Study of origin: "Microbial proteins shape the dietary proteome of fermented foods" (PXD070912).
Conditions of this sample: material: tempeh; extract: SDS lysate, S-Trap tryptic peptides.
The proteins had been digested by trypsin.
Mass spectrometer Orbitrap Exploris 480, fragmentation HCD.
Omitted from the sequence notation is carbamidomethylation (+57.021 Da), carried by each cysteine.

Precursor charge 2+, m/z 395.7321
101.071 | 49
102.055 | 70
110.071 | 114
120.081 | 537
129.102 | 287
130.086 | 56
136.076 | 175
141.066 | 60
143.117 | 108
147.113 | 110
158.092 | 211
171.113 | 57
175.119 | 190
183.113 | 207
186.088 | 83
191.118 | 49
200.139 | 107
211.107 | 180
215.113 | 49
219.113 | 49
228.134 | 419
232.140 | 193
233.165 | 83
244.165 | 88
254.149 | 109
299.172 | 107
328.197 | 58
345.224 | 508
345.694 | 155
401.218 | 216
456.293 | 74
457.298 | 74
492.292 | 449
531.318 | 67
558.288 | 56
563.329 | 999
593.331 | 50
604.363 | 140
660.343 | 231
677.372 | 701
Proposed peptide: LNAFLGR
Confidence: 0.99
Modified residues: none; Theoretical neutral mass: 789.4497 Da; Error: -0.1 ppm; Bond coverage: 6 of 6; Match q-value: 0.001; Neutral mass: 789.450 Da; Cleavage: one end was not made by the enzyme; Order not shown by the fragments: none
Peak assignments: 563.329 (y(5)); 677.372 (y(6)); 120.081 (imm. F); 345.224 (y(3)); 492.292 (y(4)); 228.134 (b(2)); 660.343 (y(6)-NH3); 158.092 (y(1)-NH3); 232.140 (y(2)); 175.119 (y(1)); 211.107 (b(2)-NH3); 143.117 (int. LG-CO); 200.139 (a(2)); 299.172 (b(3)); 186.088 (int. NA); 328.197 (y(3)-NH3); 171.113 (int. LG); 215.113 (y(2)-NH3); 219.113 (int. AF); 191.118 (int. AF-CO)